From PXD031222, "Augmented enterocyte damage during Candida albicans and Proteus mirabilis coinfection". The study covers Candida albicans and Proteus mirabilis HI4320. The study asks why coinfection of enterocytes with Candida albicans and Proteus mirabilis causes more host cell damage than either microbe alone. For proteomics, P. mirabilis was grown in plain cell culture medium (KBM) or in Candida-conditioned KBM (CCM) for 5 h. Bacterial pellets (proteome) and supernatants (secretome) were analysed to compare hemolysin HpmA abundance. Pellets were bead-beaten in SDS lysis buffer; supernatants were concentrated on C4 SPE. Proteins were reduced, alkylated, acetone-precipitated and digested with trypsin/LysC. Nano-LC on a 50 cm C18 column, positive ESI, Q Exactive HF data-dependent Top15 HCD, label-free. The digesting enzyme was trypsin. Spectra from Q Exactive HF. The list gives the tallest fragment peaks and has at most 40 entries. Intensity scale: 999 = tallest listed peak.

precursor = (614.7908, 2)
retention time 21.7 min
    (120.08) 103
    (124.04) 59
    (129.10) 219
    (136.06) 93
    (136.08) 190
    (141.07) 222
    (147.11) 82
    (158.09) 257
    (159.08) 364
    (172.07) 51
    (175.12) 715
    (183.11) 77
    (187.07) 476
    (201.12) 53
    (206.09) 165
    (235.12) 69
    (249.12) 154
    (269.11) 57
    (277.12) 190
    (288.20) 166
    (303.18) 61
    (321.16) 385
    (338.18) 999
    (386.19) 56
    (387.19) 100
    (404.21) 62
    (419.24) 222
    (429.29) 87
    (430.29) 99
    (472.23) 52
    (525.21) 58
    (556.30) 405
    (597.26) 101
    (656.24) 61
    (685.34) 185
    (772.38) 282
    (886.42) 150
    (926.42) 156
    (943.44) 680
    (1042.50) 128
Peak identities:
175.12: y1
943.44: y8
187.07: b2
556.30: y4
159.08: a2
772.38: y6
158.09: y1-NH3
419.24: y3
685.34: y5
288.20: y2
926.42: y8-NH3
886.42: y7
1042.50: y9
269.11: int(HM)
472.23: y8^2+
172.07: int(GN)
Suggested sequence: GEVGNSEHMLR, probability 0.99
Formula: C49H81N17O18S | Calculated mass: 1227.5666 Da | Mass error: +0.3 ppm | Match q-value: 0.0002 | Cleavage: one end was not made by the enzyme